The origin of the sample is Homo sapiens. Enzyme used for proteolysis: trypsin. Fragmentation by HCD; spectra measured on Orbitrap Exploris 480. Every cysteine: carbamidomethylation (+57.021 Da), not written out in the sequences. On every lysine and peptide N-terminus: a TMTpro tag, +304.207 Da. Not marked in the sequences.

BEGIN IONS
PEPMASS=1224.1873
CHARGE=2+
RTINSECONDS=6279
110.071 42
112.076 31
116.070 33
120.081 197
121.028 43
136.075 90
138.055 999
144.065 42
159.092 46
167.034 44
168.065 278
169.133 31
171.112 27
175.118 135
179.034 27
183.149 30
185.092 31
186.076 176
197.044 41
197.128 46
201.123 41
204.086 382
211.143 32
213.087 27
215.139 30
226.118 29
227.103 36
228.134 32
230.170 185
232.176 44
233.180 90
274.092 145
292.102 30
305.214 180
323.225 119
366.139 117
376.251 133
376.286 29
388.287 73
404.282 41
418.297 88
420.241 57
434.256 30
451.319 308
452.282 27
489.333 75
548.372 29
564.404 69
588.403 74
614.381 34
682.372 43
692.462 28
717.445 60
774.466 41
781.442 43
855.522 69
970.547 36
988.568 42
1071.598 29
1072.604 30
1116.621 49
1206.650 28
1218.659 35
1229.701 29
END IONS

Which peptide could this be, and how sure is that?
ALVEGVDQLFTDYQIK (99%)

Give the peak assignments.
y1 451.319, F immonium 120.081, whole tag 305.214, b1 376.251, Y immonium 136.075, b2 489.333, b3 588.403, y4 855.522, y2 564.404, b4 717.445, b8 1116.621, b7 988.568, b5 774.466, y5 970.547, y7 1218.659, y6 isotope 1072.604, b9 1229.701, y6 1071.598, y3 692.462

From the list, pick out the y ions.
y1, y2, y3, y4, y5, y6 and y7.

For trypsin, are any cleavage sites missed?
Missed cleavages: none.